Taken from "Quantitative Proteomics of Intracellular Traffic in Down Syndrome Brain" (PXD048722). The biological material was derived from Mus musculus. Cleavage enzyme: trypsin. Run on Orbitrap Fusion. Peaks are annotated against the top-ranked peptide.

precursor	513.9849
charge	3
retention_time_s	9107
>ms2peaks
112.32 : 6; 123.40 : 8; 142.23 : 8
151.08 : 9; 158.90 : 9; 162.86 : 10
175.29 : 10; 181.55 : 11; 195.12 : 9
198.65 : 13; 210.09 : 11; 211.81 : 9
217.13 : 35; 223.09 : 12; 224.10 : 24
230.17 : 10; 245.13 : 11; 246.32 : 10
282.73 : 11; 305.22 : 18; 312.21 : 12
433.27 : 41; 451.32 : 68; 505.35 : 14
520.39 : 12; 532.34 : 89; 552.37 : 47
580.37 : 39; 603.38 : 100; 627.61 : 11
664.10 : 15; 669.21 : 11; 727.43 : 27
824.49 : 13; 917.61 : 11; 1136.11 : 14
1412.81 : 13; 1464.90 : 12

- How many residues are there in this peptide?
  Its length is 9 residues.

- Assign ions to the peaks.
    451.32 y1 +K[+304.2071]
  580.37 y2 +E
  727.43 y3 +F
  824.49 y4 +P
  433.27 b2 +[+304.2071]-AG
  532.34 b3 +V
  603.38 b4 +A
  217.13 int. PF-CO
  245.13 int. PF
  305.22 whole tag

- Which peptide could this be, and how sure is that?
  [+304.2071]-AGVALPFEK[+304.2071]
Estimated confidence: 99%
Other candidates: none in contention

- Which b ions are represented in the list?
  b2, b3 and b4.

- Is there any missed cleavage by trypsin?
  It has none.